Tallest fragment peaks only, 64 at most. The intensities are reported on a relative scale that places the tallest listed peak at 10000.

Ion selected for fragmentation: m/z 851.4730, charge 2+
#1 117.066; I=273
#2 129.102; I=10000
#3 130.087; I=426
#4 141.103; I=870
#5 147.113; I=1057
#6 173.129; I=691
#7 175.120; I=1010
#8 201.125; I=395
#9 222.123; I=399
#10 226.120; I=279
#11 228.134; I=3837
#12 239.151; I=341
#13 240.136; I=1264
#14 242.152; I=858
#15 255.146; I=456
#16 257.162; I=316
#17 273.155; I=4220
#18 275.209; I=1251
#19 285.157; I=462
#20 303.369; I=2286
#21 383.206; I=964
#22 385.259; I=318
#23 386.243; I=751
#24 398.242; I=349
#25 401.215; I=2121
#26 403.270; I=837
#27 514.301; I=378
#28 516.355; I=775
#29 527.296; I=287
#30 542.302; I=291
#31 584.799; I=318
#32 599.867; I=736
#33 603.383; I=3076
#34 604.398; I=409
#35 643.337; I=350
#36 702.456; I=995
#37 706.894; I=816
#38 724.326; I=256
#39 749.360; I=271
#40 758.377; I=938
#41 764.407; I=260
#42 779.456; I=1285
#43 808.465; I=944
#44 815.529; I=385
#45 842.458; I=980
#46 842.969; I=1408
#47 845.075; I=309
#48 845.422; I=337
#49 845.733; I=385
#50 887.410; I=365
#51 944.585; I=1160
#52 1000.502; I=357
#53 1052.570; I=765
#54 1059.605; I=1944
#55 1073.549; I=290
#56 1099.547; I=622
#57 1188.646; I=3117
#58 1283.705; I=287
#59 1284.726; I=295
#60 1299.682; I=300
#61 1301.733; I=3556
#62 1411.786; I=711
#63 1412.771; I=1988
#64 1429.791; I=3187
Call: (cam)-SKQLEDELVSLQKK (45%); alternatively SK(cam)QLEDELVSLQKK (40%)
Same sequence; the site is what is uncertain.
Source protein: Tropomyosin alpha-1 chain (TPM1, P09493)
Location: 36-49
Fragment ions, assuming the first:
- a1, 117.07
- y1-H2O, 129.10
- y1-NH3, 130.09
- y1, 147.11
- internal SL-CO, 173.13
- internal SL, 201.13
- internal QL, 242.15
- b2-H2O, 255.15
- internal KQ, 257.16
- b2, 273.16
- y2, 275.21
- b3-H2O, 383.21
- y3-H2O, 385.26
- y3-NH3, 386.24
- b3, 401.22
- y3, 403.27
- b4, 514.30
- y4, 516.36
- b10-H2O++, 584.80
- y5, 603.38
- b5, 643.34
- y6, 702.46
- y12-NH3++, 706.89
- b6, 758.38
- y13++, 779.46
- y7, 815.53
- prec-H2O++, 842.46
- prec-NH3++, 842.97
- b7, 887.41
- y8, 944.59
- b8, 1000.50
- y9, 1059.61
- b9, 1099.55
- y10, 1188.65
- y11-H2O, 1283.71
- y11-NH3, 1284.73
- b11, 1299.68
- y11, 1301.73
- y12-H2O, 1411.79
- y12-NH3, 1412.77
- y12, 1429.79

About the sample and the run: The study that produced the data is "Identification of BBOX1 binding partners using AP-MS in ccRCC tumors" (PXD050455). Biological source: Homo sapiens. The sample: material: cell-derived xenograft tumor; extract: HA-agarose immunoprecipitate, tryptic digest. The digestion used trypsin. Instrument = Q Exactive HF; fragmentation = HCD.